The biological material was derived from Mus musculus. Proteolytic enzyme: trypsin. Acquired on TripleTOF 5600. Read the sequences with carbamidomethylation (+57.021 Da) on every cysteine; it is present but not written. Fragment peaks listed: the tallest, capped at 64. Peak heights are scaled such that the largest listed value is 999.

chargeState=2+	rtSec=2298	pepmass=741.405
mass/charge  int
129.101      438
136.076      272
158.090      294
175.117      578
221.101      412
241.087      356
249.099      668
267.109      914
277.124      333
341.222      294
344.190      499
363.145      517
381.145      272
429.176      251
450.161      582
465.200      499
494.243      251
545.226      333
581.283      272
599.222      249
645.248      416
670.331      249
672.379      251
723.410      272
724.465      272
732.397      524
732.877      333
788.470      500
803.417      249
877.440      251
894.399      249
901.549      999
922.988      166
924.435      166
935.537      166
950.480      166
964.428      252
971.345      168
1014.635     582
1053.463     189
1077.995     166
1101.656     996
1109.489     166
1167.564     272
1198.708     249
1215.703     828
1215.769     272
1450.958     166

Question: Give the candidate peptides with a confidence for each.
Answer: EHNSILETALAKR [high, 99%]

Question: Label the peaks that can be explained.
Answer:
- 901.55: y8
- 1101.66: y10
- 267.11: b2
- 1215.70: y11
- 249.10: b2-H2O
- 1014.64: y9
- 175.12: y1
- 732.40: p-H2O²⁺
- 363.15: b3-H2O
- 788.47: y7
- 158.09: y1-NH3
- 381.15: b3
- 924.44: b8

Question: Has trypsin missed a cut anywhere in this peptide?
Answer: Count: 1. Location: after K12.

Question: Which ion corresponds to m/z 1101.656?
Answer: m/z 1101.656, ion y10, the last 10 residues (SILETALAKR), charge 1+.

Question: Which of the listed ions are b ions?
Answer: b2, b3 and b8.

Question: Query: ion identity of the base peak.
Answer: The m/z 901.549 peak is y8, meaning the last 8 residues (LETALAKR), charge 1+.